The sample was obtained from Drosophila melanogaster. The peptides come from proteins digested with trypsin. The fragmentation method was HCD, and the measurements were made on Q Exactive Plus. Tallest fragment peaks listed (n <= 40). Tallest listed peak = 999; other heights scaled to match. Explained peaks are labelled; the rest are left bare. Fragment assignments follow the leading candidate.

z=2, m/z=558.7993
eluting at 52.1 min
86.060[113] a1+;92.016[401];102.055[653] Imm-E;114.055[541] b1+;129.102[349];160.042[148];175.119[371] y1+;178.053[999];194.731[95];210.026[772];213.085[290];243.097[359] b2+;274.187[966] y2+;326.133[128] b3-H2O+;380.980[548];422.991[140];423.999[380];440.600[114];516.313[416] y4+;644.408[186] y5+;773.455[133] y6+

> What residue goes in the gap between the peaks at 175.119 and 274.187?
The two peaks differ by 99.068; this matches valine (V), residue mass 99.068.

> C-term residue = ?
Residue: arginine (R).

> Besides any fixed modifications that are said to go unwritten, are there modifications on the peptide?
Yes, the following: acetylation on the N-terminus.

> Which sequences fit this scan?
(+42.01)-AETEKIEVR
Confidence in the match: 99%
Runners-up: none in contention

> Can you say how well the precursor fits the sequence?
The calculated m/z equals 558.7984; accordingly, the error equals +1.6 ppm.

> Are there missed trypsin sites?
Missed sites: 1, after K5.

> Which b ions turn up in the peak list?
b1 and b2.

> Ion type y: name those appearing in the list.
y1, y2, y4, y5 and y6.